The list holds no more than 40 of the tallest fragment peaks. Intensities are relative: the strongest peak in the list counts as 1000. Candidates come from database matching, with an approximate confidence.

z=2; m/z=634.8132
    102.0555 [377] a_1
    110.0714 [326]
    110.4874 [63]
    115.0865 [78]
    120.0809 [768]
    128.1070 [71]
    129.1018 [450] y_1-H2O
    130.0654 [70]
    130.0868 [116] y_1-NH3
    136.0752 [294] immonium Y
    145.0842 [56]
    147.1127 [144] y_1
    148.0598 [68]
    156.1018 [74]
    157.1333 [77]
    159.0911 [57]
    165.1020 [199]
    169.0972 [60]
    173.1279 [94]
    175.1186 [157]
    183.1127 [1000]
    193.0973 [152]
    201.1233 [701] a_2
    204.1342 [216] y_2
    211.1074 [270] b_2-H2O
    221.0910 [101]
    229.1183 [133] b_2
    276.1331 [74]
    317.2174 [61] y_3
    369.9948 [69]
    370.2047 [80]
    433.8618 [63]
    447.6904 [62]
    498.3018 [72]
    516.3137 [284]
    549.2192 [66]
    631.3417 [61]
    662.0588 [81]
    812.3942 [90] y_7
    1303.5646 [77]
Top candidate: EVEVGQM[Oxidation]YLGK 98%
Modified residues: oxidation on M7
Share of listed intensity explained: 39%
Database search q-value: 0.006
Organism: Priestia megaterium
Observed mass: 1267.612 Da

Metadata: The biological source of the sample is Priestia megaterium NBRC 15308 = ATCC 14581. The study examines the expression of two isoleucyl-tRNA synthetase genes (ileS1, constitutive; ileS2, stress-induced and conferring mupirocin resistance) in Priestia megaterium. Cells were grown under control conditions and with mupirocin, and their proteomes were analysed. Conditions of this sample: strain: NBRC 15308 (ATCC 14581). Proteins were cut into peptides with trypsin. For these measurements the instrument was Q Exactive.